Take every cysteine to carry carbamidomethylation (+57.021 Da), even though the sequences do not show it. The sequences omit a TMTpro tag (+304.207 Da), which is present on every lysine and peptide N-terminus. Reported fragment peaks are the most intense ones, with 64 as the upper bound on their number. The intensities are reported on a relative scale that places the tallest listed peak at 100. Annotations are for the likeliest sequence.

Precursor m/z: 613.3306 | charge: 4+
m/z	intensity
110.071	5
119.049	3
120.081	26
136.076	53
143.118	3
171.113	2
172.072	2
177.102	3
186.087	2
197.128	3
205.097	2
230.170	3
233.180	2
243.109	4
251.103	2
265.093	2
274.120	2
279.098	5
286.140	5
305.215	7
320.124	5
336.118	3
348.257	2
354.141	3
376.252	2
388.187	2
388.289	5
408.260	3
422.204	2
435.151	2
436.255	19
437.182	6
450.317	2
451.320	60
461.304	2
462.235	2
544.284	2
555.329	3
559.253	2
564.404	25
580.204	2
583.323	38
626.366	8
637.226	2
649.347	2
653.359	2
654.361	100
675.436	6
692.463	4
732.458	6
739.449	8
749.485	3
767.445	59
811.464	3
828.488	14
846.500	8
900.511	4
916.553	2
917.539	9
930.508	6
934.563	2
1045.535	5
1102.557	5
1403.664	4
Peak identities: y(1) +K at 451.320, y(2) +I at 564.404, y(3) +Q at 692.463, y(4) +G at 749.485, y(6) +AN at 934.563, b(1) +M at 436.255, b(2) +F at 583.323, b(3) +A at 654.361, b(4) +I at 767.445, b(5) +Y at 930.508, b(6) +D at 1045.535, b(7) +G at 1102.557, b(10) +FD[Dehydrated]G at 1403.664, y(3)-NH3 at 675.436, y(4)-NH3 at 732.458, y(5)-NH3 at 846.500, y(6)-NH3 at 917.539, a(1) at 408.260, a(2) at 555.329, a(3) at 626.366, a(4) at 739.449, internal GL-CO at 143.118, internal GL at 171.113, internal NG at 172.072, internal GF-CO at 177.102, internal AN at 186.087, internal GF at 205.097, internal ANG at 243.109, internal YD-CO at 251.103, internal YD at 279.098, internal DGF at 320.124, internal YDG at 336.118, Imm-F at 120.081, Imm-Y at 136.076, tag ion at 305.215
Assignment: MFAIYDGFD[Dehydrated]GLANGQIK 85%
PTMs: dehydration on D9
Elemental formula: C101[13C]14H174N22[15N]4O30S
Precursor error: -1.1 ppm
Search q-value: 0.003
Measured neutral mass: 2449.293 Da
Residues the ladder does not order: F8-G10, A12-N13

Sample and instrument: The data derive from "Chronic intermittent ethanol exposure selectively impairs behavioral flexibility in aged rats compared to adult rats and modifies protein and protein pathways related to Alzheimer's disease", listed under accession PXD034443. Organism of origin: Rattus norvegicus. Recorded for this sample: material: hippocampus; time: young adult (8 weeks old at start); tmt mix: ethanol gavage and water gavage rats; fraction: 13. Protease: trypsin. MS/MS acquired on Q Exactive HF.